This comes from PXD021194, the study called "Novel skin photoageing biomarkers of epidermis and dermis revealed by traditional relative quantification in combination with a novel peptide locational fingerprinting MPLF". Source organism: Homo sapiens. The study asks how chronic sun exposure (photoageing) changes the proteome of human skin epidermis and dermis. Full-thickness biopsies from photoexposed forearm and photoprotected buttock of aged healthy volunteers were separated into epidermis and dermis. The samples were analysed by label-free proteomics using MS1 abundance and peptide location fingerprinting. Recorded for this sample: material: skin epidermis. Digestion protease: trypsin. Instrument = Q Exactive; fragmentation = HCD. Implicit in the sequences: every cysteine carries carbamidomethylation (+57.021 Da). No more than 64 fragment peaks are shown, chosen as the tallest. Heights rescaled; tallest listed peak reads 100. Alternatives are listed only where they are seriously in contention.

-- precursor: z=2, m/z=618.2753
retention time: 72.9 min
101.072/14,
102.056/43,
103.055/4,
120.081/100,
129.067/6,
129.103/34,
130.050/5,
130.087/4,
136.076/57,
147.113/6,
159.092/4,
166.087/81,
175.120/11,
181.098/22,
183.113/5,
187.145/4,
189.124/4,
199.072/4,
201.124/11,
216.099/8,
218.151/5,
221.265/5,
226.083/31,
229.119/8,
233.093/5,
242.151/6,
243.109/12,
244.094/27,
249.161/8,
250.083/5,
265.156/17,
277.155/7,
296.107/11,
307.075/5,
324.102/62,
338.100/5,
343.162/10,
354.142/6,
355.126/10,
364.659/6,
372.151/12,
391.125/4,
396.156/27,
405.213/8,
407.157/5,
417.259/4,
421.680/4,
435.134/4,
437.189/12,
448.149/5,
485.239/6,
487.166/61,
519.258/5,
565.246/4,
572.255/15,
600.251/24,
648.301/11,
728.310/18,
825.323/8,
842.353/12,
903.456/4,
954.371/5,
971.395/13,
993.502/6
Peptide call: YCYLQNEVF
Match probability: 0.99
Explained intensity: 76%; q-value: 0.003; Protein match: Desmoplakin (DSP, P15924); Species: Homo sapiens; Measured neutral mass: 1234.536 Da; Cleavage: one end was not made by the enzyme
Fragment ions: y1 = 166.087, y2 = 265.156, b2 = 324.102, b3 = 487.166, b4 = 600.251, b5 = 728.310, b6 = 842.353, b7 = 971.395, b6-17 = 825.323, b7-17 = 954.371, a2 = 296.107, a4 = 572.255, int. EV-28 = 201.124, int. NE-28 = 216.099, int. NE-18 = 226.083, int. EV = 229.119, int. LQ = 242.151, int. QN = 243.109, int. NE = 244.094, int. YL-28 = 249.161, int. YL = 277.155, int. NEV = 343.162, int. QNE-18 = 354.142, int. QNE = 372.151, int. YLQ = 405.213, int. CYL = 437.189, int. LQNE = 485.239, int. YLQN = 519.258, int. CYLQ = 565.246, immonium Q = 101.072, immonium E = 102.056, immonium F = 120.081, immonium Y = 136.076